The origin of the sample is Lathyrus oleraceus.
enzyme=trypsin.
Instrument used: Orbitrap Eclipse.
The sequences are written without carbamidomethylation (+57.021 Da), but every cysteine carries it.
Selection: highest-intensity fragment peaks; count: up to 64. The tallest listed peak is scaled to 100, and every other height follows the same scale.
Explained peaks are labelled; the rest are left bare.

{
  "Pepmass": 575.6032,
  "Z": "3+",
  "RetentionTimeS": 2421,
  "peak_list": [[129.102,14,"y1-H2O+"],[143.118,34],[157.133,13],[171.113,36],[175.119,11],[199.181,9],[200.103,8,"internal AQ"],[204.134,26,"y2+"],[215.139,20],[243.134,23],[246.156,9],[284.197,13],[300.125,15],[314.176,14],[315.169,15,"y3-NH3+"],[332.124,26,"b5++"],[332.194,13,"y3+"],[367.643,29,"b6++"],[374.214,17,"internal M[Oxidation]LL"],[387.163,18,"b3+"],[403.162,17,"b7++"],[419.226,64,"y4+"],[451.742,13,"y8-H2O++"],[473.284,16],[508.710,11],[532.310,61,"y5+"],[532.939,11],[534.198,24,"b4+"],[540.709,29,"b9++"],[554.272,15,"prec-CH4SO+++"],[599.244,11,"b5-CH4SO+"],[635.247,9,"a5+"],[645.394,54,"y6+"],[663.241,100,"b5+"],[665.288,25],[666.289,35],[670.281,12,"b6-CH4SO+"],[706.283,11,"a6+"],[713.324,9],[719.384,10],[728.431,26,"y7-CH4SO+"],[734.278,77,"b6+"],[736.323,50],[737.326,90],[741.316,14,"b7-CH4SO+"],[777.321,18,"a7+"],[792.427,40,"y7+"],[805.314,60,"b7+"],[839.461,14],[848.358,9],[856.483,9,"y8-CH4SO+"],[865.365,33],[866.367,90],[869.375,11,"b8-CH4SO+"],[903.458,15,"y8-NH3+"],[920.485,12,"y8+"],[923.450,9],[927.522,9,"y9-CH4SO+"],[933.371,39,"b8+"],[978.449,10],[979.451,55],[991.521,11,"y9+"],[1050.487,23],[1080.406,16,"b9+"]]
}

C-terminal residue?
Lysine, written K.

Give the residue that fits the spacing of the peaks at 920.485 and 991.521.
The spacing of 71.036 matches alanine (A), whose residue mass is 71.037.

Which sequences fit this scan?
RDDM[Oxidation]EAAQM[Oxidation]LLSQGK
Match confidence: 0.99
Next best: none in contention